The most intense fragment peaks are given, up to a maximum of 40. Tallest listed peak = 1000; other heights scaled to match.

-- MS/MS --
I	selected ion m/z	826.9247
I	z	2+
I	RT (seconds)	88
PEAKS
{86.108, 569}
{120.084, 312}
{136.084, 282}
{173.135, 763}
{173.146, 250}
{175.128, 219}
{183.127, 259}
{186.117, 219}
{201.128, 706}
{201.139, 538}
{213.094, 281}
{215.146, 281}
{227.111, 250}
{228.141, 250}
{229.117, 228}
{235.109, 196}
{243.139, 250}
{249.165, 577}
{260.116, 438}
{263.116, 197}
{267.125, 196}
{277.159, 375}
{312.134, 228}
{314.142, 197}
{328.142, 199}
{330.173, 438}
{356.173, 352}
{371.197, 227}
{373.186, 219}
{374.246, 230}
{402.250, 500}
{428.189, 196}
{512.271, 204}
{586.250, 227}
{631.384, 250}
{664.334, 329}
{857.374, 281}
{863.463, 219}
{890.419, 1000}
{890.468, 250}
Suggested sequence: SLELFAETMGSLNLK [0.60]
Peaks accounted for: 120.084 immonium F; 374.246 y3; 631.384 y6; 863.463 y8

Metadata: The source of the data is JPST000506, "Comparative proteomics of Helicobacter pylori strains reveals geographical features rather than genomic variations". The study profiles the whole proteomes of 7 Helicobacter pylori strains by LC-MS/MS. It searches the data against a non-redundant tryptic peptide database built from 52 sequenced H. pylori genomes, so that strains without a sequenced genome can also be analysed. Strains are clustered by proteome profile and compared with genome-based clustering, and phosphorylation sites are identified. Enzyme used for proteolysis: trypsin.